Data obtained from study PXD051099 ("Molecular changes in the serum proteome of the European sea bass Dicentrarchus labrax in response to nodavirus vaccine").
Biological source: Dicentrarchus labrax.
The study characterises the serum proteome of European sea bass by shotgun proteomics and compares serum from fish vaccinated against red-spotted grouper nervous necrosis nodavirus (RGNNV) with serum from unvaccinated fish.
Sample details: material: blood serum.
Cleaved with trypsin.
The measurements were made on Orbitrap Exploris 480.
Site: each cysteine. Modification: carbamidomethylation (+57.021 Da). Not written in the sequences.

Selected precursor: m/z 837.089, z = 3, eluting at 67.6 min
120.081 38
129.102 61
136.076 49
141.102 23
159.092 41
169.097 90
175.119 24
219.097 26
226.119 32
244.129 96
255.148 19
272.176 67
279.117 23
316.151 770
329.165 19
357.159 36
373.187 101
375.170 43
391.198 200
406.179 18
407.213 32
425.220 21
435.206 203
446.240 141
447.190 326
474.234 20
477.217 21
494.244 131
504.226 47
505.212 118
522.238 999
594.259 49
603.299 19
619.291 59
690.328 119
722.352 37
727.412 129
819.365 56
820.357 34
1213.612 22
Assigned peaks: y1+ at 175.12; y6+ at 727.41; y11+ at 1213.61; b5+ at 619.29; b6+ at 690.33; a2+ at 272.18; immonium W at 159.09
Likeliest peptide: WIM[+15.9949]TAAHVLQEN[+0.9840]GNTVPNEVLR
Confidence: very low, 30%
Close rivals: W[+15.9949]IMTAAHVLQEN[+0.9840]GNTVPNEVLR [very low, 10%]
Positional isomers that this scan does not fully resolve.
Precursor neutral mass: 2508.245 Da